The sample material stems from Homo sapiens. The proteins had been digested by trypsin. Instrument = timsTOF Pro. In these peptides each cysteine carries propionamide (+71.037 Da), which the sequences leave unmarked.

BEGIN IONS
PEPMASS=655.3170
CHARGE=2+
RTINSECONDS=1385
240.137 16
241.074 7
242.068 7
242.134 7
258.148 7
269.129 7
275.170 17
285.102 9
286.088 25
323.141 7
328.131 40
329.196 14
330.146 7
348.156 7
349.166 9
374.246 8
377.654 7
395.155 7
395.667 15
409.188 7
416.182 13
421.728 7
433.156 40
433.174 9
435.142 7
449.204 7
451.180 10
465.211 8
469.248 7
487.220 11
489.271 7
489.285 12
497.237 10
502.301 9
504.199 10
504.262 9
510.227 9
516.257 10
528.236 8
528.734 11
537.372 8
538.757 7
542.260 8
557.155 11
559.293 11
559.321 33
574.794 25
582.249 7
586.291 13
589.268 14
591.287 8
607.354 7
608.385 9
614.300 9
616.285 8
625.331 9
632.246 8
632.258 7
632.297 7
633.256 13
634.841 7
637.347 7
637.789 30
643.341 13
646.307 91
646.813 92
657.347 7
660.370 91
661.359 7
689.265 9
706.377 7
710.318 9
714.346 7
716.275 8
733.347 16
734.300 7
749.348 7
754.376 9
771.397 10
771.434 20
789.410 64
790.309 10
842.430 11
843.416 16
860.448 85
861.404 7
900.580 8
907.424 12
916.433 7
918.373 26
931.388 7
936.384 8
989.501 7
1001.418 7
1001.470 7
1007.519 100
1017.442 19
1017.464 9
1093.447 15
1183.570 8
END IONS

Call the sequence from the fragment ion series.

Precursor (2+) at m/z 655.3170: neutral mass 1308.619 Da.

y ladder (C-terminus first), start = water + proton (19.018):
y2 275.170: +256.152 = a gap that may be K + Q (this step gives no order)
y3 374.246: +99.076 = V
y4 502.301: +128.055 = Q
y5 559.321: +57.020 = G
y6 660.370: +101.049 = T
y7 789.410: +129.040 = E
y8 860.448: +71.038 = A
y9 1007.519: +147.071 = F
What remains between the final y ion and the whole peptide (MH+)? 302.11 = a gap that may be C(+71.04) + Q (this step gives no order)

These steps get as far as [302.11 Da]FAETGQV[256.152 Da], leaving the gaps open.

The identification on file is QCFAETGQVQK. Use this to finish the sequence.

302.11 Da is QC[Propionamide], whose residues add up to 302.105.
256.152 Da is QK, whose residues add up to 256.154.
The whole peptide comes to 1308.613 Da, against 1308.619 measured.

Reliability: 99%
Interpreted peaks:
ion	m/z
y2	275.170
y3	374.246
y4	502.301
y5	559.321
y6	660.370
y7	789.410
y8	860.448
y9	1007.519
y9++	504.262
y10++	591.287
b8	936.384
y2-NH3	258.148
y6-NH3	643.341
y7-H2O	771.397
y8-H2O	842.430
y8-NH3	843.416
y8-H2O++	421.728
y9-H2O	989.501
b2-H2O	285.102
b2-NH3	286.088
b3-NH3	433.156
b4-NH3	504.199
b5-H2O	632.246
b8-H2O	918.373
b9-H2O	1017.442
precursor-H2O++	646.307
int FAE-H2O	330.146
int FAE	348.156
int FAET	449.204
precursor-H2O++ iso1	646.813